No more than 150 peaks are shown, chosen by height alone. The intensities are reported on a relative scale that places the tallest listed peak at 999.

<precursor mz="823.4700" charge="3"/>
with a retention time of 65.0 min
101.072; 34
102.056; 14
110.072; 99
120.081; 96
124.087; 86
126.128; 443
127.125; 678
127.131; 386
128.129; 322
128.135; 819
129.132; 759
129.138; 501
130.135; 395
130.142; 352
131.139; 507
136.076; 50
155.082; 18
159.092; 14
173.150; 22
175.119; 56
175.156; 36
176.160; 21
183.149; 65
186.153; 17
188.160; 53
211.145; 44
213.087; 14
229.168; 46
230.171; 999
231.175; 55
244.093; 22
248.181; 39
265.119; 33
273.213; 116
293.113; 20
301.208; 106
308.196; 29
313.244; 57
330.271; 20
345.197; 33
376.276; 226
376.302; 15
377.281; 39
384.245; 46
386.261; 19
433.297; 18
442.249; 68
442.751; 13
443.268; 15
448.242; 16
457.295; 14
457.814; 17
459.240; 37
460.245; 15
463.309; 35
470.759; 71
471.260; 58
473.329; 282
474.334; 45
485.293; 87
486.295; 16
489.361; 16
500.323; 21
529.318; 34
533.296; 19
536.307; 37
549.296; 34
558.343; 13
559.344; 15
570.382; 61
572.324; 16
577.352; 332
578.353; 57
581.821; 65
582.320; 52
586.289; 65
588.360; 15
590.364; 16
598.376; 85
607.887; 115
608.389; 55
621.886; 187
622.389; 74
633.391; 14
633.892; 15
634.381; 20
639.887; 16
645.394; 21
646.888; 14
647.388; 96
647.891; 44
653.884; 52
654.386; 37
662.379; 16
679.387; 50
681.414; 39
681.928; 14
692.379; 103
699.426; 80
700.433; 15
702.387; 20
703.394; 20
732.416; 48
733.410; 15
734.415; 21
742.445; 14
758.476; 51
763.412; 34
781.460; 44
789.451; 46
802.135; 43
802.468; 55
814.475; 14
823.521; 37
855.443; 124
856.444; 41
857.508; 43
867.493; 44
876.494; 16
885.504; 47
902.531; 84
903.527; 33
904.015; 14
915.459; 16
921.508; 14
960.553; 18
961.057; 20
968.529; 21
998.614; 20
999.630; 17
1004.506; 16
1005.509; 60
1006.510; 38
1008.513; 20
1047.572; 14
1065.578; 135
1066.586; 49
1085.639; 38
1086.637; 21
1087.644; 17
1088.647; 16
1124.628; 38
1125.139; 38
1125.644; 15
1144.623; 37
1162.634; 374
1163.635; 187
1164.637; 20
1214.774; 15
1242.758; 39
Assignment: (+229.16)-AM(+15.99)TITWK(+229.16)PPLYDGGSK(+229.16)
Assignment confidence: confident
Monoisotopic mass: 2467.3754 Da
Precursor error: +5.2 ppm
Explained intensity: 73%
Backbone bonds with an ion: 12 of 15
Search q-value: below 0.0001
Organism: Mus musculus
Neutral mass: 2467.388 Da
Order taken from the database: T5-K7
Peak annotations:
ion	m/z
y1+	376.28
y2+	463.31
y4+	577.35
y5+	692.38
y6+	855.44
y7+	968.53
y8+	1065.58
y8++	533.30
y9+	1162.63
y9++	581.82
y12++	904.02
y13++	960.55
b1+	301.21
b2+	448.24
b3+	549.30
b4+	662.38
b7++	653.88
y4-H2O+	559.34
y8-H2O+	1047.57
y9-H2O+	1144.62
b2-CH4SO+	384.25
b3-CH4SO+	485.29
b4-CH4SO+	598.38
b5-CH4SO+	699.43
b6-CH4SO+	885.50
b7-CH4SO+	1242.76
a1+	273.21
a4+	634.38
precursor-CH4SO+++	802.14
int PPL	308.20
int PPLY	471.26
int PPLYD	586.29
int TWK(+229.16)	645.39
int TWK(+229.16)P	742.45
int ITWK(+229.16)	758.48
Imm-Y	136.08
Imm-W	159.09
cleaved tag	230.17
tag reporter	126.13
tag reporter	127.13
tag reporter	127.13
tag reporter	128.13
tag reporter	128.14
tag reporter	129.13
tag reporter	129.14
tag reporter	130.14
tag reporter	130.14
tag reporter	131.14
cleaved tag iso1	231.18
y1+ iso1	377.28
b3-CH4SO+ iso1	486.30
y4+ iso1	578.35
y9++ iso1	582.32
b7++ iso1	654.39
b5-CH4SO+ iso1	700.43
precursor-CH4SO+++ iso1	802.47
y6+ iso1	856.44
y13++ iso1	961.06
y8+ iso1	1066.59
y9+ iso1	1163.64
y9+ iso2	1164.64

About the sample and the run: Sample species: Mus musculus. Recorded for this sample: material: skeletal muscle. Protease used: trypsin. Acquisition was done on Q Exactive HF.